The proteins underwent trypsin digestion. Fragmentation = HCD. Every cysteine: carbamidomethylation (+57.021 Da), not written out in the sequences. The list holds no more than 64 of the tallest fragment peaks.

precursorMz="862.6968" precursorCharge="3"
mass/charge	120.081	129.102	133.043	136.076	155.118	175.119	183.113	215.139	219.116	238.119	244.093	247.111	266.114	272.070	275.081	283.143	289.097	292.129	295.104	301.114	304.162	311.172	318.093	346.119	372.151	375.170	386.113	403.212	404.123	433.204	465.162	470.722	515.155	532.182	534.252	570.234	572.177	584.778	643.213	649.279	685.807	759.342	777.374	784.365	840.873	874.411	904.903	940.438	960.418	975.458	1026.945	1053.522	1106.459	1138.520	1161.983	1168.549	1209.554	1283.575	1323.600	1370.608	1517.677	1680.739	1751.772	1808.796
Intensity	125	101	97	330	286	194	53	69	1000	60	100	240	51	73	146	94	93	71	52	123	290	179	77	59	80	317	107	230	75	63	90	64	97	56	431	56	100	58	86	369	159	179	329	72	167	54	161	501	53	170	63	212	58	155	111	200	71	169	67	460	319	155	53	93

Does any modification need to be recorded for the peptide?
Yes. Modification list: oxidation on M1.

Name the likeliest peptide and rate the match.
M(ox)VQCNEGAYFSDDIYKDTEER
Certainty: 0.99

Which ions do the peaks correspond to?
immonium F: 120.081
immonium C(cam): 133.043
immonium Y: 136.076
y(1): 175.119
b(2)-CH4SO: 183.113
a(2): 219.116
NE internal: 244.093
b(2): 247.111
CN internal: 275.081
QC internal: 289.097
GAY internal: 292.129
NEG internal: 301.114
y(2): 304.162
b(3)-CH4SO: 311.172
SDD internal: 318.093
NEGA internal: 372.151
b(3): 375.170
CNE-H2O internal: 386.113
CNE internal: 404.123
y(3): 433.204
FSDD internal: 465.162
y(7)^2: 470.722
QCNE internal: 532.182
y(4): 534.252
y(9)^2: 584.778
y(5): 649.279
y(11)^2: 685.807
y(12)^2: 759.342
y(6): 777.374
y(13)^2: 840.873
y(15)^2: 904.903
y(7): 940.438
y(8): 1053.522
y(18)^2: 1106.459
y(19)-NH3^2: 1161.983
y(9): 1168.549
y(10): 1283.575
y(11): 1370.608
y(12): 1517.677
y(13): 1680.739
y(14): 1751.772
y(15): 1808.796

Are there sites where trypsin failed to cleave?
1 missed, following K16.